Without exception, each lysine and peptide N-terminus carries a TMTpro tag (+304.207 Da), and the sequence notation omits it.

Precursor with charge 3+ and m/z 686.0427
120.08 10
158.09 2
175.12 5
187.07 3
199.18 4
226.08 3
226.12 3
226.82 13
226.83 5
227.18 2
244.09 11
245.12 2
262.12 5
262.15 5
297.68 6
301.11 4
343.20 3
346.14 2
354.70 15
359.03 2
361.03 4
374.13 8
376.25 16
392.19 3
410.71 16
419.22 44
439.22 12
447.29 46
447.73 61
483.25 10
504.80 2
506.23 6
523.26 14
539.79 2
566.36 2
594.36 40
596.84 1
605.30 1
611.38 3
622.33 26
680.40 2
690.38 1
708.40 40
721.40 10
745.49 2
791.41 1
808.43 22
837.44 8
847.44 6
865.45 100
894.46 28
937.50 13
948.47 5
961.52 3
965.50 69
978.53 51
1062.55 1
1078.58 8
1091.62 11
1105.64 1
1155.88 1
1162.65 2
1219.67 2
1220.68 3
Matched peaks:
175.12,y1 +R
262.15,y2 +S
523.26,y4 +NF
622.33,y5 +V
721.40,y6 +V
808.43,y7 +S
865.45,y8 +G
978.53,y9 +L
1091.62,y10 +I
1162.65,y11 +A
1219.67,y12 +G
376.25,b1 +A
447.29,b2 +A
594.36,b3 +F
708.40,b4 +N
837.44,b5 +E
894.46,b6 +G
965.50,b7 +A
1078.58,b8 +I
158.09,y1-NH3
245.12,y2-NH3
392.19,y3-NH3
506.23,y4-NH3
605.30,y5-NH3
791.41,y7-NH3
847.44,y8-H2O
948.47,b7-NH3
566.36,a3
680.40,a4
937.50,a7
187.07,int. EG
199.18,int. IL-CO
226.08,int. NE-H2O
227.18,int. IL
244.09,int. NE
262.12,int. FN
301.11,int. NEG
343.20,int. GSVV
120.08,immonium F
Peptide matches:
* AAFNEGAILGSVVNFSR	99%
Mods: only the fixed ones
Precursor error: -0.5 ppm
Explained intensity: 73%
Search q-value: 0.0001
Protein: Probable cytosol aminopeptidase (pepA, Q6MH10)
Measured neutral mass: 2055.106 Da
Residues whose order the peaks leave open: N14-F15

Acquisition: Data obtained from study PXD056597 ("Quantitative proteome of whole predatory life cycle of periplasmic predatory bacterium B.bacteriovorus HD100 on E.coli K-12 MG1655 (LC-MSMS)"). Sample origin: Bdellovibrio bacteriovorus HD100. The sample: strain: HD100 and K-12 MG1655; material: cell pellet; genotype: wild type; medium: Ca/HEPES buffer. The digestion used trypsin. The experiment used Orbitrap Fusion Lumos as its mass spectrometer.